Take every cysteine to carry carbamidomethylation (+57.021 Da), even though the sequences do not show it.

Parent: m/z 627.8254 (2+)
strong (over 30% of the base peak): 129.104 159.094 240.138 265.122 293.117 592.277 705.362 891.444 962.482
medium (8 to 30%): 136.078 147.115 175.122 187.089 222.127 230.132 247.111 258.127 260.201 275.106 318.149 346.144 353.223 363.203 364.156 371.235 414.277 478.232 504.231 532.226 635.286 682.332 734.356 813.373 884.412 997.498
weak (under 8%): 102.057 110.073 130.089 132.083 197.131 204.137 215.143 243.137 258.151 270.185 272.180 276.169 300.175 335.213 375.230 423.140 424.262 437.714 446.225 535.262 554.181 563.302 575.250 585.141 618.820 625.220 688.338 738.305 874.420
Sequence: EKLAMFCDIK
Assignment confidence: very high
Not ruled out: none close
Mods: only the fixed ones; Formula: C55H91N13O16S2; Calculated monoisotopic mass: 1253.6148 Da; From protein: CTP synthase (pyrG, A0A1D2JY35); Residues: 223-232; Species: Brochothrix thermosphacta; Observed mass: 1253.636 Da
Assignments:
ion	m/z
y1-H2O	129.104
b2-H2O	240.138
y7	884.412
y8	997.498
y2	260.201
y6	813.373
y5	682.332
b3	371.235
y1	147.115
b3-H2O	353.223
y4	535.262
y1-NH3	130.089
precursor-H2O 2+	618.820
b4-H2O	424.262
b2	258.151
a1	102.057
y9 2+	563.302
y3	375.230
Looks chimeric with: EYAWLNDSTR [z=2] - y1 175.122, y2 276.169, b2 293.117, y3 363.203, b3 364.156, y4 478.232, y5 592.277, y6 705.362, y7 891.444, y8 962.482

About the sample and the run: Conditions of this sample: material: bacterial cells; medium: meat simulation medium; time: exponential growth phase. The proteins had been digested by trypsin. Instrument: Q Exactive HF-X; fragmentation: HCD.